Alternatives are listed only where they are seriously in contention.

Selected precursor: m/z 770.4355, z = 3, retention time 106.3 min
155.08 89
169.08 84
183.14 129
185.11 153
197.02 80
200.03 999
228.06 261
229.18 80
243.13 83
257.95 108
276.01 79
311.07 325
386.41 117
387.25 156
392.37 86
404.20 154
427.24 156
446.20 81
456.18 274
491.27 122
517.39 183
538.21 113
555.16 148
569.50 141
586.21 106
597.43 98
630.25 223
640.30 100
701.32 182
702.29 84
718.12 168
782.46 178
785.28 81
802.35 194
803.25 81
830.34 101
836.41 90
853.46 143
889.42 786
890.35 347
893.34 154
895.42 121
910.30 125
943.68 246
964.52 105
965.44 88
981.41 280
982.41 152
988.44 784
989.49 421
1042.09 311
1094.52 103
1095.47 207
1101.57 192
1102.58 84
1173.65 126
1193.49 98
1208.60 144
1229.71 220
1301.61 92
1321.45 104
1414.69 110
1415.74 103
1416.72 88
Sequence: NIPVNPFINAGAIVSTALLQEK
Confidence in the match: confident, 99%
Modifications: none
Formula: C105H173N27O31
Mass error: +2.4 ppm
Explained intensity: 56%
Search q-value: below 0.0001
From protein: Glutaminase (glsA, D6GQT8)
Location: 107-128
Neutral mass: 2308.285 Da
Order taken from the database: N1-I2, P3-V4, P6-F7, N9-A10, E21-K22
Ion assignments:
y2: 276.01
y3: 404.20
y4: 517.39
y5: 630.25
y6: 701.32
y7: 802.35
y8: 889.42
y9: 988.44
y10: 1101.57
y12: 1229.71
y14: 1414.69
y18^2: 943.68
b2: 228.06
b5: 538.21
b7: 782.46
b8: 895.42
b11^2: 569.50
b12: 1208.60
y7-NH3: 785.28
a2: 200.03
y6+i: 702.29
y7+i: 803.25
y8+i: 890.35
y9+i: 989.49
y10+i: 1102.58
y14+i: 1415.74

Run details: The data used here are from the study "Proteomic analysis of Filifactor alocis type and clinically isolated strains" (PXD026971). Organism(s): Filifactor alocis. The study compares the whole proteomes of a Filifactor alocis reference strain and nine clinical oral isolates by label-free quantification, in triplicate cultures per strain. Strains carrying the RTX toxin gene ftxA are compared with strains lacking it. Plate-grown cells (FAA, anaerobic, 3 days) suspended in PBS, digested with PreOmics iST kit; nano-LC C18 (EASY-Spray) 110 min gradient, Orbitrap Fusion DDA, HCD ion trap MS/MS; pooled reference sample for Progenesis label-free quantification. Experimental condition: material: cells; medium: fastidious anaerobe agar; time: 3 days; extract: tryptic digest (PreOmics iST). Proteins were proteolysed with trypsin. Peptides were fragmented with HCD and the spectra were recorded on Orbitrap Fusion. Fragments were measured at unit resolution, so match them within 0.5 m/z.